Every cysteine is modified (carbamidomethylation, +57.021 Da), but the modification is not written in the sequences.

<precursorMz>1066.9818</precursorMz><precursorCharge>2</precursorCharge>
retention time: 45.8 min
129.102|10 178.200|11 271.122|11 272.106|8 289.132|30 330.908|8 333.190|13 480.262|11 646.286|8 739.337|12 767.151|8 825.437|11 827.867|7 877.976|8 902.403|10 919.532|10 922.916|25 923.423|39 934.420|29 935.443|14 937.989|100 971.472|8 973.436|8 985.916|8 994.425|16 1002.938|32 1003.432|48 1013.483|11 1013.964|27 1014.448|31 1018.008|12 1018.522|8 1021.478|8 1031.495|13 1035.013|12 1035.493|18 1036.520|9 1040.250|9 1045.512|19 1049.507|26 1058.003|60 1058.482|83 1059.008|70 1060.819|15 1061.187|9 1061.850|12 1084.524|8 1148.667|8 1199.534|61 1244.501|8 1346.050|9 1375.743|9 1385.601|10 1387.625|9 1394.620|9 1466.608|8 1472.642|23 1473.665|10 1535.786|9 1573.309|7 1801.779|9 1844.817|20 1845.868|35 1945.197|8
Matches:
1. KCPFQSWPEAYGSDFWK - 0.99
Elemental formula: C101H133N23O27S; Calculated monoisotopic mass: 2131.9462 Da; Error: +1.3 ppm; Explained intensity: 37%
Matched peaks: {"y(10)": 1199.534, "y(16)(2+) iso1": 1003.432, "y(15)(2+) iso1": 923.423, "y(16)(2+)": 1002.938, "b(8)-NH3": 1014.448, "b(2)": 289.132, "b(7)": 934.420, "y(15)(2+)": 922.916, "y(12)": 1472.642, "y(15)": 1844.817, "y(16)-NH3(2+)": 994.425, "y(2)": 333.190, "y(6)": 739.337, "y(3)": 480.262, "b(2)-H2O": 271.122, "y(11)": 1385.601, "y(7)": 902.403, "y(1)-H2O": 129.102, "b(11)": 1394.620, "b(2)-NH3": 272.106, "y(8)": 973.436}

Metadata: Sample conditions: run type: standard. The method of fragmentation was HCD. The sample consists of synthetic peptides.